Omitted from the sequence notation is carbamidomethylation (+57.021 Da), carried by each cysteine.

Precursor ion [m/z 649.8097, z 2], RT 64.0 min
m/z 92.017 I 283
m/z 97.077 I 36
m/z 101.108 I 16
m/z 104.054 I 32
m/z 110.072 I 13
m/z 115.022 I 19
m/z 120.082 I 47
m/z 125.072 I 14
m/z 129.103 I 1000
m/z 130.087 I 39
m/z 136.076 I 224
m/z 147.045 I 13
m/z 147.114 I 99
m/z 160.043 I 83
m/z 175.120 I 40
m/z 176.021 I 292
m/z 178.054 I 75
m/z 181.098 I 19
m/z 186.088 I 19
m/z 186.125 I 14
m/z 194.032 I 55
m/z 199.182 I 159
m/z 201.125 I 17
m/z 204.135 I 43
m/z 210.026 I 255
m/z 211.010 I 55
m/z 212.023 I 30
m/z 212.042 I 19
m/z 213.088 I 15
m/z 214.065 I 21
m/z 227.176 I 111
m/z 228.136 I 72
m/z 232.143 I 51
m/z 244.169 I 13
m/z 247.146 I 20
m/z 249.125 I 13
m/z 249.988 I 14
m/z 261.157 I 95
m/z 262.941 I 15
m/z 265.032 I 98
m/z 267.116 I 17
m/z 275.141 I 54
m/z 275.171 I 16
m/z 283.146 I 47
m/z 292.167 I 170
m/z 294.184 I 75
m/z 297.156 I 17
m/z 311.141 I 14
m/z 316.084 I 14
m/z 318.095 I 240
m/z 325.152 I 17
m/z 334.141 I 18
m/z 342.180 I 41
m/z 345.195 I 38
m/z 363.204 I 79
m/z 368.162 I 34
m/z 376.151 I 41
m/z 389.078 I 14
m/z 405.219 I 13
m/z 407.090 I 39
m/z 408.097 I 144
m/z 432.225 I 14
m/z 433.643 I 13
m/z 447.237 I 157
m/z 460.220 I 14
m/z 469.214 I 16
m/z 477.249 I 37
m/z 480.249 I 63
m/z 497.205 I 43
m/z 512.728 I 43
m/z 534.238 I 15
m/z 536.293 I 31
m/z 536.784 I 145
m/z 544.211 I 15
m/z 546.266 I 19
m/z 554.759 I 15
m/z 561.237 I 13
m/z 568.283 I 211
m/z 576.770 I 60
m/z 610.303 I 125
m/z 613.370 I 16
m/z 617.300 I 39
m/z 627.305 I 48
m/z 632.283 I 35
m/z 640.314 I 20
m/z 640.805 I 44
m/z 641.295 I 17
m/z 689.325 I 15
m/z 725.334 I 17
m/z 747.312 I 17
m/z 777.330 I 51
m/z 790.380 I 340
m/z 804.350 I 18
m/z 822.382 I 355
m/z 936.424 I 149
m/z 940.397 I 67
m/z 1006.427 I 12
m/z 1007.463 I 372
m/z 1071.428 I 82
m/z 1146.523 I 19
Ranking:
* YKANPDYWGGK, probability 0.99
Molecular formula: C61H83N15O17
Calculated mass: 1297.6091 Da
Mass error: -3.3 ppm
Matched intensity: 46%
Interpreted peaks:
- 147.114: y1 +K
- 204.135: y2 +G
- 261.157: y3 +G
- 447.237: y4 +W
- 610.303: y5 +Y
- 725.334: y6 +D
- 822.382: y7 +P
- 936.424: y8 +N
- 1007.463: y9 +A
- 568.283: y10²⁺ +K
- 292.167: b2 +YK
- 363.204: b3 +A
- 477.249: b4 +N
- 689.325: b6 +PD
- 129.103: y1-H2O
- 130.087: y1-NH3
- 186.125: y2-H2O
- 275.141: b2-NH3
- 345.195: b3-H2O
- 460.220: b4-NH3
- 640.805: precursor-H2O²⁺
- 376.151: PDY internal
- 101.108: immonium K
- 136.076: immonium Y

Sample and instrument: Enzyme: trypsin. Data acquired on Q Exactive.